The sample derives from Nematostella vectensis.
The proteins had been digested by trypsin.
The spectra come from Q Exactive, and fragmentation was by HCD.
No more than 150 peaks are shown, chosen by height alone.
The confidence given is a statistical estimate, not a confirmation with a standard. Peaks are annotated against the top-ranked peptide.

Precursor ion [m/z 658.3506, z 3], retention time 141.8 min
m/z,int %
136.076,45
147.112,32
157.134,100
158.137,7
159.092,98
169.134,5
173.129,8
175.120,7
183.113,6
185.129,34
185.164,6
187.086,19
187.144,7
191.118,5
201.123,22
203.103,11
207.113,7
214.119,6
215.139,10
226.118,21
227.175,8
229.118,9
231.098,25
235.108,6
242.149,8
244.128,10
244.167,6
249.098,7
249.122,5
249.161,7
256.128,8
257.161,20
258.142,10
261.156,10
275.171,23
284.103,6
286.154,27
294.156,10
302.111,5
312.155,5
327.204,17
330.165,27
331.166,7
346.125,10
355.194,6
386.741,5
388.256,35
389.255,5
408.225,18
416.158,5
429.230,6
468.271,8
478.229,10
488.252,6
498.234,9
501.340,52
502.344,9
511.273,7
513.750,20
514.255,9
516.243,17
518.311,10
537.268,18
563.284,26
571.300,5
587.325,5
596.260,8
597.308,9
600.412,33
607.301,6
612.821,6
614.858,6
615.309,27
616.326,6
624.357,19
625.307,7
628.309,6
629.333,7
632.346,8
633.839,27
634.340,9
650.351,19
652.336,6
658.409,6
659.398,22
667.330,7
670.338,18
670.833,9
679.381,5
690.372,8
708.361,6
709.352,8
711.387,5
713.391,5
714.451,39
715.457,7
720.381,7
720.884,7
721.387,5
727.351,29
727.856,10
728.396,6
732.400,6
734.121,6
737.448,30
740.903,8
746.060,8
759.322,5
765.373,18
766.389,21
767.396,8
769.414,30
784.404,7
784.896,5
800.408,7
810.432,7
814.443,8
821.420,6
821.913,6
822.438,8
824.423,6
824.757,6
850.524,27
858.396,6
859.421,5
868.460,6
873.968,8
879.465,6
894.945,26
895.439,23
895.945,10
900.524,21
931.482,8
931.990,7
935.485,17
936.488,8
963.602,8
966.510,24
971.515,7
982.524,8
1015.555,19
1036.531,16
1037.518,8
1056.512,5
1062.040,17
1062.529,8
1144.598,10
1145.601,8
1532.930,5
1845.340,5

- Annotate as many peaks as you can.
  147.112: y_1 +K, 275.171: y_2 +Q, 388.256: y_3 +L, 501.340: y_4 +L, 600.412: y_5 +V, 714.451: y_6 +N, 900.524: y_7 +W, 1015.555: y_8 +D, 1144.598: y_9 +E, 286.154: b_2 +VW, 516.243: b_4 +TE, 615.309: b_5 +V, 728.396: b_6 +L, 257.161: y_2-18, 258.142: y_2-17, 720.884: y_12-17^2+, 498.234: b_4-18, 597.308: b_5-18, 488.252: a_4, 652.336: p-18^3+, 312.155: TEV-18 internal, 327.204: NVL internal, 330.165: TEV internal, 346.125: TED internal, 416.158: DWN internal, 159.092: immonium W, 331.166: TEV internal isotope, 502.344: y_4 isotope, 715.457: y_6 isotope, 721.387: y_12-17^2+ isotope, 1145.601: y_9 isotope

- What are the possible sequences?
  VWTEVLTEDWNVLLQK (prob. 0.99)

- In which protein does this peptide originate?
  Neurexin-4 (NEMVEDRAFT_v1g240263, A7RRW5), residues 500 to 515.

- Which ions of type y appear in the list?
  y1, y2, y3, y4, y5, y6, y7, y8 and y9.

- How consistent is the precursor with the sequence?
  Calc. m/z 658.3508, error -0.3 ppm.